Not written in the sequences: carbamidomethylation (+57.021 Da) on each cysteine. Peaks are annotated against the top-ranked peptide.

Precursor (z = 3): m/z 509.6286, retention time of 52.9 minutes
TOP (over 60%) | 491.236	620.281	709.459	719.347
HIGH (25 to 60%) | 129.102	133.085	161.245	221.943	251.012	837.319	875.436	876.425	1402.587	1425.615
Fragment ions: 491.24 y(4) | 620.28 y(5) | 719.35 y(6) | 875.44 y(8) | 709.46 b(7)
Hits:
1. TKVPILGVVENMAR (good, 90%)
PTMs: none | Precursor error: -0.7 ppm | Bonds covered: 5 of 13 | Species: Caenorhabditis elegans | Observed mass: 1525.864 Da | Stretches of unproven order: T1-L6, N11-R14

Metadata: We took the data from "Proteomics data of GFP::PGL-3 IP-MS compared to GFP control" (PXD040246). Source species: Caenorhabditis elegans. Sample conditions: material: embryos; treatment: heat stress (26 °C); extract: GFP-Trap immunoprecipitation. Digested with trypsin. MS2 spectra: HCD, acquired on Orbitrap Exploris 480.